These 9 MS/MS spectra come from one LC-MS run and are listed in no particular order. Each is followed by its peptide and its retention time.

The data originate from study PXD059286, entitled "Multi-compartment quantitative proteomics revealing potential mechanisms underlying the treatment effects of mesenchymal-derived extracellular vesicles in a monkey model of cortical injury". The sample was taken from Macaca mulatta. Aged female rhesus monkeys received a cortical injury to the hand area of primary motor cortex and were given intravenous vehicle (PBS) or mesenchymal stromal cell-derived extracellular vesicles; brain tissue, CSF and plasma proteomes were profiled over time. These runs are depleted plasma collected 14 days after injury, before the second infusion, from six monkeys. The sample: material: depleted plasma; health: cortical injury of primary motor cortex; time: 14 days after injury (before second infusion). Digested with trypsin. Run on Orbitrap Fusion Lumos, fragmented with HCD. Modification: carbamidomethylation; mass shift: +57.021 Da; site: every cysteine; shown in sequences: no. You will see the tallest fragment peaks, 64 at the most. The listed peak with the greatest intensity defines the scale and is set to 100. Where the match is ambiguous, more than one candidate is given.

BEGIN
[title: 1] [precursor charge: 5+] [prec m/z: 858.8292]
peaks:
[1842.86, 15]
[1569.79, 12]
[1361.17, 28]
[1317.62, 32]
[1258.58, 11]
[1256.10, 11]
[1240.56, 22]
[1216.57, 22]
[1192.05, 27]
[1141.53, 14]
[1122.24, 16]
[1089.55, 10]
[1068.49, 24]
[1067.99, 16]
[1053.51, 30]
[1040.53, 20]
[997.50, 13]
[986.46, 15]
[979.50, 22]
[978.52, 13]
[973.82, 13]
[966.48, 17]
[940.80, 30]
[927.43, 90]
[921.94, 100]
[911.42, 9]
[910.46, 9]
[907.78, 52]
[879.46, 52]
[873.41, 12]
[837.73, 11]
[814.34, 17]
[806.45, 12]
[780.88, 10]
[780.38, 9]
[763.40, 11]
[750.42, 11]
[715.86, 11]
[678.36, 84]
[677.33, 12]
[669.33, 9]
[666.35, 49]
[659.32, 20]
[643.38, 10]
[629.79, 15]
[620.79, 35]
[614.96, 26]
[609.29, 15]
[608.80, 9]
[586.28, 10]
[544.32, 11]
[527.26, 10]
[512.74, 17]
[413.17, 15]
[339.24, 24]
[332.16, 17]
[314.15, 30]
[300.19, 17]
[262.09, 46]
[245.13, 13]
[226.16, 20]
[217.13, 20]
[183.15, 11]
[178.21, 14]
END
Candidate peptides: {"TCPKPDDLPFSIVVPLKTFYEPGEEITYSCKPGYVSR": "almost certain, 99%"}
Matched peaks: 217.13 [int. PF-CO]; 226.16 [int. PK]; 245.13 [int. PF]; 262.09 [b2]; 300.19 [int. SIV]; 314.15 [int. PFS-H2O]; 332.16 [int. PFS]; 339.24 [int. PLK]; 413.17 [int. EPGE]; 512.74 [b9²⁺]; 527.26 [y9²⁺]; 544.32 [int. PFSIV]; 586.28 [b10²⁺]; 608.80 [y10²⁺]; 614.96 [y16³⁺]; 620.79 [b11-H2O²⁺]; 629.79 [b11²⁺]; 643.38 [int. PFSIVV]; 659.32 [y11²⁺]; 666.35 [int. PKPDDL]; 677.33 [b12-H2O²⁺]; 678.36 [y6]; 715.86 [y12²⁺]; 750.42 [int. PLKTFY]; 780.38 [y13²⁺]; 780.88 [y13²⁺ M+1]; 806.45 [y7]; 814.34 [b7]; 837.73 [y21³⁺]; 873.41 [y15²⁺]; 907.78 [y23³⁺]; 921.94 [y16²⁺]; 927.43 [b8]; 940.80 [y24³⁺]; 966.48 [y8]; 973.82 [y25³⁺]; 986.46 [y17²⁺]; 1040.53 [y27³⁺]; 1053.51 [y9]; 1067.99 [y18²⁺]; 1068.49 [y18²⁺ M+1]; 1089.55 [y28³⁺]; 1141.53 [y19²⁺]; 1192.05 [y20²⁺]; 1216.57 [y10]; 1240.56 [b11-H2O]; 1256.10 [y21²⁺]; 1258.58 [b11]; 1317.62 [y11]; 1361.17 [y23²⁺]; 1569.79 [b14]; 1842.86 [y16]
RT (min): 137.1

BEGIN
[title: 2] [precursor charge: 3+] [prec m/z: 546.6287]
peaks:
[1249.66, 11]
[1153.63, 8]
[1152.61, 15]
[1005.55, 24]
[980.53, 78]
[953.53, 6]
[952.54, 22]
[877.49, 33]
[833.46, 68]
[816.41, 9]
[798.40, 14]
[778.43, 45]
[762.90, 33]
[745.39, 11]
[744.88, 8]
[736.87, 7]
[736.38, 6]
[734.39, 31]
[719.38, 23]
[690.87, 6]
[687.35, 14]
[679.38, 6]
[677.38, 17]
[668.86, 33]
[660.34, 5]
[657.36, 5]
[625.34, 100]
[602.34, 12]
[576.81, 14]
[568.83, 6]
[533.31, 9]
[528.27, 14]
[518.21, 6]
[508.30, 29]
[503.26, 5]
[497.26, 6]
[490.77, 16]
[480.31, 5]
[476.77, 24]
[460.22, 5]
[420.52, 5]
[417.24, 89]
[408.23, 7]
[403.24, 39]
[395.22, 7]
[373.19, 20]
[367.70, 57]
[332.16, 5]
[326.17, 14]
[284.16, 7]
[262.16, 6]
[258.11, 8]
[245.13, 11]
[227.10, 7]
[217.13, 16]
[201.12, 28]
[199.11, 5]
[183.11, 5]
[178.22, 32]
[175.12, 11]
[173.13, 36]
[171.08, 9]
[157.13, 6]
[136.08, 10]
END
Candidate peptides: {"ISTSPFQVTTCKLR": "almost certain, 99%"}
Matched peaks: 173.13 [a2]; 175.12 [y1]; 183.11 [b2-H2O]; 201.12 [b2]; 284.16 [b3-H2O]; 332.16 [int. SPF]; 373.19 [int. PFQ]; 460.22 [int. SPFQ]; 503.26 [int. TCKL]; 576.81 [y9²⁺]; 625.34 [y10²⁺]; 668.86 [y11²⁺]; 677.38 [y5]; 719.38 [y12²⁺]; 762.90 [y13²⁺]; 778.43 [y6]; 877.49 [y7]; 1005.55 [y8]; 1152.61 [y9]; 1249.66 [y10]
RT (min): 64.1

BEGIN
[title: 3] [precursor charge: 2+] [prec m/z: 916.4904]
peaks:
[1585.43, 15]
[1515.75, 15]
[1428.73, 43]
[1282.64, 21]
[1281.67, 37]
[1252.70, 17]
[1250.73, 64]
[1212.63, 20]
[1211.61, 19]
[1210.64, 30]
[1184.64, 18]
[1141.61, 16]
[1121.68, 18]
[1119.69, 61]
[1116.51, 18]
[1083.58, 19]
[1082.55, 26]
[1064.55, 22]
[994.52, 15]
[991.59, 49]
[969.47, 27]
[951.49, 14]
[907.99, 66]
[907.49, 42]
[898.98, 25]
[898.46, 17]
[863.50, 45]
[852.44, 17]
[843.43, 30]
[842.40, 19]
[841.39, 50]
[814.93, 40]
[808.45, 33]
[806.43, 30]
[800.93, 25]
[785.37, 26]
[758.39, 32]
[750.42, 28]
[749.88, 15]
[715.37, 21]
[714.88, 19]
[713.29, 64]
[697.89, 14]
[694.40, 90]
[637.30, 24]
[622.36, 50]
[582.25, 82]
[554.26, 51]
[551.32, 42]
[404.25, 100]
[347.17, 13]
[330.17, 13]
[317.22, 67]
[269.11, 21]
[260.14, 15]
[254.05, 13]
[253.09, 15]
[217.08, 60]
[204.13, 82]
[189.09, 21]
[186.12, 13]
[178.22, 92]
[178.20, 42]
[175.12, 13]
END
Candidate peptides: {"SELDHMKKLQAFSLGK": "almost certain, 99%"}
Matched peaks: 186.12 [y2-H2O]; 189.09 [a2]; 204.13 [y2]; 217.08 [b2]; 253.09 [int. DH]; 269.11 [int. HM]; 317.22 [y3]; 330.17 [b3]; 347.17 [int. QAF]; 404.25 [y4]; 551.32 [y5]; 554.26 [a5]; 582.25 [b5]; 622.36 [y6]; 694.40 [y12²⁺]; 713.29 [b6]; 714.88 [b12²⁺]; 715.37 [b12²⁺ M+1]; 749.88 [b13-NH3²⁺]; 750.42 [y7]; 758.39 [b13²⁺]; 806.43 [b14-NH3²⁺]; 808.45 [y14²⁺]; 814.93 [b14²⁺]; 841.39 [b7]; 843.43 [b15²⁺]; 863.50 [y8]; 907.49 [prec-H2O²⁺]; 907.99 [prec-NH3²⁺]; 951.49 [b8-H2O]; 969.47 [b8]; 991.59 [y9]; 1064.55 [b9-H2O]; 1119.69 [y10]; 1210.64 [b10]; 1250.73 [y11]; 1281.67 [b11]; 1428.73 [b12]; 1515.75 [b13]
RT (min): 62.3

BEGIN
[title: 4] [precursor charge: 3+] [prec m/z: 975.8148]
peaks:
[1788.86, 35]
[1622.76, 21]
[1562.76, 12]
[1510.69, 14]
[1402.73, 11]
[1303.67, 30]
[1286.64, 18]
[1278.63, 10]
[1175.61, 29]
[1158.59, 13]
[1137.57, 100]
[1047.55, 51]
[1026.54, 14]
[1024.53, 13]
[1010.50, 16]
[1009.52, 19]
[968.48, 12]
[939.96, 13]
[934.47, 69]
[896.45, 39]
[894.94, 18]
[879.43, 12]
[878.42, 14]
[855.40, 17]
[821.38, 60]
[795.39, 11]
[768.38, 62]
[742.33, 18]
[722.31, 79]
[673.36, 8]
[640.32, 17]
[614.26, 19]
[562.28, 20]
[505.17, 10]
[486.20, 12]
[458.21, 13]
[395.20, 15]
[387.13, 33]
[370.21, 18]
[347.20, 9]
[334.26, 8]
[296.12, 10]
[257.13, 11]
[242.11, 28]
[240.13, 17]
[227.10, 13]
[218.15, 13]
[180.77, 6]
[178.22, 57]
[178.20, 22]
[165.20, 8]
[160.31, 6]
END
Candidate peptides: {"[+42.0106]-AQKPPACTLQPECVQQLLVCSQEAK": "almost certain, 99%"}
Matched peaks: 218.15 [y2]; 227.10 [int. PE]; 242.11 [b2]; 257.13 [int. QQ]; 347.20 [y3]; 370.21 [b3]; 387.13 [int. PEC]; 486.20 [int. PECV]; 505.17 [int. CSQE]; 562.28 [y5]; 614.26 [int. PECVQ]; 640.32 [int. PPACTL]; 722.31 [y6]; 795.39 [b7]; 821.38 [y7]; 878.42 [b8-H2O]; 894.94 [y15²⁺]; 934.47 [y8]; 939.96 [b16²⁺]; 1009.52 [b9]; 1047.55 [y9]; 1137.57 [b10]; 1158.59 [y10-NH3]; 1175.61 [y10]; 1278.63 [y22²⁺]; 1286.64 [y11-NH3]; 1303.67 [y11]; 1402.73 [y12]; 1562.76 [y13]; 1622.76 [b14]; 1788.86 [y15]
RT (min): 113.0

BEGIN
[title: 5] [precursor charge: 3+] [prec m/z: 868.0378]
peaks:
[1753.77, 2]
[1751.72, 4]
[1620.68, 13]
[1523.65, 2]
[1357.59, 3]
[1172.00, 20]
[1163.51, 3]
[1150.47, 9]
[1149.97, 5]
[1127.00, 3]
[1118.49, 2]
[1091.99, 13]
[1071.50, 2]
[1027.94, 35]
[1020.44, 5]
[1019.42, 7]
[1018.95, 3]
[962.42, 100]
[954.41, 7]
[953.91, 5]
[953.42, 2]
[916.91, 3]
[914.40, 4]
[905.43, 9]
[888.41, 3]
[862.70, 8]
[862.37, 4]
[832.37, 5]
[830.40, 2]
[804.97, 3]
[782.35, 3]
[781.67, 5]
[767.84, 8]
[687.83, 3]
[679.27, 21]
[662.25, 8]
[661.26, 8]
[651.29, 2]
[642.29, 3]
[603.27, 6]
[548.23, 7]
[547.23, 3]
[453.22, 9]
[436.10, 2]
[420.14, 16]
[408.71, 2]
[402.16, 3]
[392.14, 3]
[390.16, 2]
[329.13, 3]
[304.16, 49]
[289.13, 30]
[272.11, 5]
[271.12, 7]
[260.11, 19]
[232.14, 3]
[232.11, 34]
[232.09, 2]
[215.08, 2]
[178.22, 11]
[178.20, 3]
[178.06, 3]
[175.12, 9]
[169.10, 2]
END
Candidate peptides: {"CVCKMPYECGPSLDVCARDER": "almost certain, 99%"}
Matched peaks: 175.12 [y1]; 232.11 [a2]; 260.11 [b2]; 289.13 [int. CK]; 304.16 [y2]; 390.16 [int. PYE]; 392.14 [a3]; 402.16 [y3-NH3]; 420.14 [b3]; 453.22 [y7²⁺]; 548.23 [b4]; 661.26 [b5-H2O]; 662.25 [b5-NH3]; 679.27 [b5]; 687.83 [y12²⁺]; 767.84 [y13²⁺]; 781.67 [y19³⁺]; 832.37 [y14²⁺]; 862.37 [prec-NH3³⁺]; 862.70 [prec-NH3³⁺ M+1]; 888.41 [y7-NH3]; 905.43 [y7]; 953.42 [y16-H2O²⁺]; 953.91 [y16-NH3²⁺]; 954.41 [y16-NH3²⁺ M+1]; 962.42 [y16²⁺]; 1020.44 [y8]; 1027.94 [y17²⁺]; 1091.99 [y18²⁺]; 1149.97 [b19²⁺]; 1150.47 [b19²⁺ M+1]; 1172.00 [y19²⁺]
RT (min): 57.4

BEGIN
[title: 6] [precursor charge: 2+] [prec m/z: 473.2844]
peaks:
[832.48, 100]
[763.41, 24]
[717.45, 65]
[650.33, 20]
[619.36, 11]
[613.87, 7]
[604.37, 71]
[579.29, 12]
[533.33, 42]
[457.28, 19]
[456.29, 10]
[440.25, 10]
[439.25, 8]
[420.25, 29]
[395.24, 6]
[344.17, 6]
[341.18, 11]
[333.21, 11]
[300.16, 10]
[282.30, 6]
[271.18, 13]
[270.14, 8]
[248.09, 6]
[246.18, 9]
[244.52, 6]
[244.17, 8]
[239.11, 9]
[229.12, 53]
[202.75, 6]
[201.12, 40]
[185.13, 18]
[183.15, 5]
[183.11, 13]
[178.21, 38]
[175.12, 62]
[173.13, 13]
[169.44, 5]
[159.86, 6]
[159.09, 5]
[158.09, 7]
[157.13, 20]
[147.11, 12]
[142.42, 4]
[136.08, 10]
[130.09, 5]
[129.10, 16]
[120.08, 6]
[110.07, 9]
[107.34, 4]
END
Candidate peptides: {"IDIALSSVK": "almost certain, 99%"}
Matched peaks: 129.10 [y1-H2O]; 130.09 [y1-NH3]; 147.11 [y1]; 157.13 [int. IA-CO]; 185.13 [int. IA]; 201.12 [a2]; 229.12 [b2]; 246.18 [y2]; 300.16 [int. DIA]; 333.21 [y3]; 420.25 [y4]; 533.33 [y5]; 604.37 [y6]; 717.45 [y7]; 832.48 [y8]
RT (min): 68.3

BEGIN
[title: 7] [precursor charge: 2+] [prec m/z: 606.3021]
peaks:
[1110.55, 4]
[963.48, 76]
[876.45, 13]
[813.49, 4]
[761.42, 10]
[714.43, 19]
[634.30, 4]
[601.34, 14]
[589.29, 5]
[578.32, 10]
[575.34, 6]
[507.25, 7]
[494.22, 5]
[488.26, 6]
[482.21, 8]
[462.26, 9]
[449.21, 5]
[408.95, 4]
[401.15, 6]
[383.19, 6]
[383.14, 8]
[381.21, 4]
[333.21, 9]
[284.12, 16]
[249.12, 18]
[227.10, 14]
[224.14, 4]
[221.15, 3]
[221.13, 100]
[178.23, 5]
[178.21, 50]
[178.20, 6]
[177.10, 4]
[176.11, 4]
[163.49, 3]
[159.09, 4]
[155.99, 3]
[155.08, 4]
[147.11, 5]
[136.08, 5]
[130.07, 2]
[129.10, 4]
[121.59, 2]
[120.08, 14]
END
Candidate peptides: {"TFSDWLESVK": "almost certain, 99%"}
Matched peaks: 120.08 [immonium F]; 129.10 [y1-H2O]; 147.11 [y1]; 159.09 [immonium W]; 221.13 [a2]; 249.12 [b2]; 333.21 [y3]; 381.21 [y6²⁺]; 462.26 [y4]; 575.34 [y5]; 761.42 [y6]; 876.45 [y7]; 963.48 [y8]; 1110.55 [y9]
RT (min): 107.0

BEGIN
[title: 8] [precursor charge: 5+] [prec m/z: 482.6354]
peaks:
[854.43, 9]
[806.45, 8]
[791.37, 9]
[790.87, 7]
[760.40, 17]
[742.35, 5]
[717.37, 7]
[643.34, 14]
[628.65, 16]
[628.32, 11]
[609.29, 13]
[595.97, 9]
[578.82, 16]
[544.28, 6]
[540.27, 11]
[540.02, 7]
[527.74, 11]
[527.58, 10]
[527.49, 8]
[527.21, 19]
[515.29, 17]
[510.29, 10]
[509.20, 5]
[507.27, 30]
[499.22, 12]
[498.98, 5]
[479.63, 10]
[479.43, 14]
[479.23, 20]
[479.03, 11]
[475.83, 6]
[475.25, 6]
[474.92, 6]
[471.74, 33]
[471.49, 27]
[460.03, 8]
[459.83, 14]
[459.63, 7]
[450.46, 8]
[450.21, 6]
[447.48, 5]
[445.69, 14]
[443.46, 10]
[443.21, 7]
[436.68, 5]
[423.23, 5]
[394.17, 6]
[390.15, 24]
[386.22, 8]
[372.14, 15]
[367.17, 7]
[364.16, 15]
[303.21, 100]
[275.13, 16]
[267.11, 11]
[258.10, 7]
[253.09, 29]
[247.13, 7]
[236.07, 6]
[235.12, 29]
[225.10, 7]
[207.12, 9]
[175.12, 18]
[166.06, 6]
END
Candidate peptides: {"DHHHPHEPHEHGRPPPPDKR": "almost certain, 99%"}
Matched peaks: 175.12 [y1]; 207.12 [int. HP-CO]; 225.10 [a2]; 235.12 [int. HP]; 247.13 [int. HH-CO]; 253.09 [b2]; 267.11 [int. HE]; 275.13 [int. HH]; 303.21 [y2]; 364.16 [int. PHE]; 372.14 [b3-H2O]; 386.22 [y10³⁺]; 390.15 [b3]; 436.68 [b7-H2O²⁺]; 445.69 [b7²⁺]; 459.63 [y19⁵⁺]; 459.83 [y19⁵⁺ M+1]; 460.03 [y19⁵⁺ M+2]; 474.92 [y12³⁺]; 475.25 [y12³⁺ M+1]; 479.03 [prec-H2O⁵⁺]; 479.23 [prec-NH3⁵⁺]; 479.43 [prec-NH3⁵⁺ M+1]; 479.63 [prec-NH3⁵⁺ M+2]; 499.22 [a4]; 507.27 [y13³⁺]; 509.20 [b4-H2O]; 510.29 [y9²⁺]; 515.29 [y4]; 527.21 [b4]; 578.82 [y10²⁺]; 595.97 [y15³⁺]; 628.32 [y16³⁺]; 628.65 [y16³⁺ M+1]; 643.34 [y11²⁺]; 760.40 [y13²⁺]; 806.45 [y7]
RT (min): 19.0

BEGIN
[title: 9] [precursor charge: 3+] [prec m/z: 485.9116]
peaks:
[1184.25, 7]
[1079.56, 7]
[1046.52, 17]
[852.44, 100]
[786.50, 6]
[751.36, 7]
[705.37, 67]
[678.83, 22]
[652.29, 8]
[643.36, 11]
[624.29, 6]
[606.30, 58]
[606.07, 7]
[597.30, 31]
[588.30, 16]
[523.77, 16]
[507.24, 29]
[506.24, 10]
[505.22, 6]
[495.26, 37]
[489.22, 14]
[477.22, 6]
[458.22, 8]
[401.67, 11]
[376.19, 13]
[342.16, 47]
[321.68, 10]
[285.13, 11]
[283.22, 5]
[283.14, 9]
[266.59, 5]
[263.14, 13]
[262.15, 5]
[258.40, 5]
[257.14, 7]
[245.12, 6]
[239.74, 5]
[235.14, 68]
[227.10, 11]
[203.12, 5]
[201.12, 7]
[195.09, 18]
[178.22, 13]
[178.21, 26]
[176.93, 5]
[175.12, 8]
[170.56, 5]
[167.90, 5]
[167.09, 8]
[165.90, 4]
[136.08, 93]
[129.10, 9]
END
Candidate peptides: {"VYFGHFVVMNSR": "almost certain, 99%"}
Matched peaks: 136.08 [immonium Y]; 167.09 [int. GH-CO]; 175.12 [y1]; 195.09 [int. GH]; 235.14 [a2]; 245.12 [y2-NH3]; 257.14 [int. HF-CO]; 262.15 [y2]; 263.14 [b2]; 285.13 [int. HF]; 342.16 [int. FGH]; 376.19 [y3]; 489.22 [y4-H2O]; 495.26 [y8²⁺]; 505.22 [int. YFGH]; 507.24 [y4]; 523.77 [y9²⁺]; 588.30 [y5-H2O]; 597.30 [y10²⁺]; 606.30 [y5]; 678.83 [y11²⁺]; 705.37 [y6]; 751.36 [b6]; 852.44 [y7]; 1046.52 [y9]
RT (min): 77.1